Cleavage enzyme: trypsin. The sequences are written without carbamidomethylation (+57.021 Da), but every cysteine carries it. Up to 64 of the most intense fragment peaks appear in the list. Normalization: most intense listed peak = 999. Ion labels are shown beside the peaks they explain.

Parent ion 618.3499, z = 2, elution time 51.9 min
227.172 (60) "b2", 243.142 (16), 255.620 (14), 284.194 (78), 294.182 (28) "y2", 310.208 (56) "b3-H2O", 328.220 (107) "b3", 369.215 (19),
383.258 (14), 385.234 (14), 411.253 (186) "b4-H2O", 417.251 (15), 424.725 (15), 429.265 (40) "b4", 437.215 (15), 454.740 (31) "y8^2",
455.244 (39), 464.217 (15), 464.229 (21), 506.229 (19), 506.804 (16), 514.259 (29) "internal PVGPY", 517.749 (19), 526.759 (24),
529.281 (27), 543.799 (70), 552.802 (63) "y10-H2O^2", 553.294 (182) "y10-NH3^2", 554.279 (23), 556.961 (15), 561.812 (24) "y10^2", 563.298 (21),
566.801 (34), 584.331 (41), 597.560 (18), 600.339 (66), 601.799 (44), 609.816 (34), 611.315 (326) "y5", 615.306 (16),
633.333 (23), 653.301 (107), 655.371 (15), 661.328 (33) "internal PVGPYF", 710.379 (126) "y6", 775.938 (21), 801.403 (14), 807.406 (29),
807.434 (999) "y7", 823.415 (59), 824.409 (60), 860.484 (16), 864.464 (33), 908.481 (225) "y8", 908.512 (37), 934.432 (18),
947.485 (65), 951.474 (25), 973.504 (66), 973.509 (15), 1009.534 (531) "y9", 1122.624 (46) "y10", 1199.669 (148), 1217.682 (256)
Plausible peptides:
* ILTTPVGPYFK (prob. 0.99)
Chemical formula: C61H94N12O15; Calculated mass: 1234.6962 Da; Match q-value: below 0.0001